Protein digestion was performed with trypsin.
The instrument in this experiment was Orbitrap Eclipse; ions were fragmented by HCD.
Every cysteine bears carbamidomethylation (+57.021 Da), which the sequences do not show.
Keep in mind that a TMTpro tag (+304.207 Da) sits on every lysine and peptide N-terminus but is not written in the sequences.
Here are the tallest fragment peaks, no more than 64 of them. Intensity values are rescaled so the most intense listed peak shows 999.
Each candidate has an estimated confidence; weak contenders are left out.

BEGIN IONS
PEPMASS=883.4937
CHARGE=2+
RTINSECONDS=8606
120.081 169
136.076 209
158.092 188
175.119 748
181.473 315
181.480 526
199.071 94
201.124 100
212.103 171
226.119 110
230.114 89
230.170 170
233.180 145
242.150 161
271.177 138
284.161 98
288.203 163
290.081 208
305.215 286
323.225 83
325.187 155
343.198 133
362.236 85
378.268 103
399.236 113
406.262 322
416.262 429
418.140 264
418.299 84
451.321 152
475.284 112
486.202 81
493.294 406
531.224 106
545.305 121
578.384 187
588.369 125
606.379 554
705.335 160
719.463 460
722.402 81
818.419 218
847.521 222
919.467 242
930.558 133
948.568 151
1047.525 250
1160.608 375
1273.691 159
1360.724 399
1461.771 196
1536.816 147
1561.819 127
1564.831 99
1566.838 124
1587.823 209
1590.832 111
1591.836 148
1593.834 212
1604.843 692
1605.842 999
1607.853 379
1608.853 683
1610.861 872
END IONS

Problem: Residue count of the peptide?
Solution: Length: 12 residues.

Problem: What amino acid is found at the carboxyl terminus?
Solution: Arginine (R).

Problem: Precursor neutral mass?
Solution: 1764.973 Da, found by subtracting 1.00728 from the m/z and multiplying the difference by 2.

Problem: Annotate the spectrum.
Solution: y1 +R 175.119 | y2 +L 288.203 | y3 +Q 416.262 | y4 +E 545.305 | y5 +C 705.335 | y6 +L 818.419 | y7 +T 919.467 | y8 +Q 1047.525 | y9 +L 1160.608 | y10 +I 1273.691 | y11 +S 1360.724 | b1 +T 406.262 | b2 +S 493.294 | b3 +I 606.379 | b4 +L 719.463 | b5 +Q 847.521 | b6 +T 948.568 | y1-NH3 158.092 | y2-NH3 271.177 | y3-NH3 399.236 | b2-H2O 475.284 | b3-H2O 588.369 | b6-H2O 930.558 | b10-NH3 1461.771 | a1 378.268 | a3 578.384 | int(SI) 201.124 | int(QT-H2O) 212.103 | int(QT) 230.114 | int(LQ) 242.150 | int(CE) 290.081 | int(LQT-H2O) 325.187 | int(LQT) 343.198 | int(CEQ) 418.140 | int(LCEQ) 531.224 | whole tag 305.215

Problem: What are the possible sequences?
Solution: TSILQTLCEQLR
Est. probability: 0.99

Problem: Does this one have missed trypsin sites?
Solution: No, none.

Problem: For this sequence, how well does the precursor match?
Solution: Since the calculated m/z is 883.4937, the error works out to 0.0 ppm.

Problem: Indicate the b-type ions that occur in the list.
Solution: b1, b2, b3, b4, b5 and b6.

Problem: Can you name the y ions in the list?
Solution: y1, y2, y3, y4, y5, y6, y7, y8, y9, y10 and y11.